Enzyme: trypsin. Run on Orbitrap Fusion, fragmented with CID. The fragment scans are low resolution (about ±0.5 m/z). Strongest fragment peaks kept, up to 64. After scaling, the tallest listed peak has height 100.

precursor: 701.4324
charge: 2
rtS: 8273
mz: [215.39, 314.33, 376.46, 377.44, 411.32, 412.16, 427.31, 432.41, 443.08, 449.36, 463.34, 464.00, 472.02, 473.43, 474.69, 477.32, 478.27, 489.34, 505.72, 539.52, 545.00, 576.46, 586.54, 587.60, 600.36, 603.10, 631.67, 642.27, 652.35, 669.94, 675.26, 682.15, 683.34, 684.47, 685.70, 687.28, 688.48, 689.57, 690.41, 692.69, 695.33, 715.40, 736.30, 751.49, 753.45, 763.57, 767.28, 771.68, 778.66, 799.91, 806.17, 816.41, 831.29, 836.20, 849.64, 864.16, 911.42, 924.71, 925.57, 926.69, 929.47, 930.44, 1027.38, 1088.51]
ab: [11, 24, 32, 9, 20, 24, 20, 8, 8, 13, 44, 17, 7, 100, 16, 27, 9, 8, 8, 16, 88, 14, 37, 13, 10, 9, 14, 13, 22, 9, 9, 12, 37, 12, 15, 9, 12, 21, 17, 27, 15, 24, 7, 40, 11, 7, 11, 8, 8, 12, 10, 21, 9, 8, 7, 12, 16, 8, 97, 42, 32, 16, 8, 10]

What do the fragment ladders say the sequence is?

The precursor is at m/z 701.4324, its charge is 2+, and its neutral mass is 1400.850 Da.

The y series goes from the C-terminus, and its starting value is water plus a proton (19.018):
y1 376.46: +357.44 = K(+229.16)
y2 473.43: +96.97 = P
y3 586.54: +113.11 = L/I
y4 715.40: +128.86 = E
y6 925.57: +210.17 = perhaps L/I + P (order unknown)
y7 1088.51: +162.94 = Y
The whole peptide (MH+) lies 313.35 above the last y ion, matching a gap, not read here

b ions read from the N-terminal end; the starting point is a proton (1.007):
b2 215.39: +214.38 = perhaps D + V, or L/I + T (order unknown)
b3 314.33: +98.94 = V
b4 477.32: +162.99 = Y
b6 687.28: +209.96 = perhaps L/I + P (order unknown)
b7 816.41: +129.13 = E
b8 929.47: +113.06 = L/I
Remaining mass between the last b ion and MH+ - H2O: 454.38 = perhaps K(+229.16) + P (order unknown)

Result: <214.38>VY<209.96>ELPK[+229.1629], incomplete where a mass is shown. Mass does not tell L from I, so L stands for either.

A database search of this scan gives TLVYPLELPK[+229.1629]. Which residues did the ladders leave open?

214.38: TL, 214.132 by calculation
209.96: PL, 210.137 by calculation
The whole peptide comes to 1400.848 Da, against 1400.850 measured.

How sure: very strong, 99%
Peak labels: {"215.39": "b2", "314.33": "b3", "376.46": "y1", "377.44": "y1 isotope", "449.36": "a4", "463.34": "y6++", "473.43": "y2", "477.32": "b4", "478.27": "b4 isotope", "545.00": "y7++", "586.54": "y3", "587.60": "y3 isotope", "687.28": "b6", "692.69": "p-H2O++", "715.40": "y4", "816.41": "b7", "911.42": "b8-H2O", "925.57": "y6", "926.69": "y6 isotope", "929.47": "b8", "930.44": "b8 isotope", "1088.51": "y7"}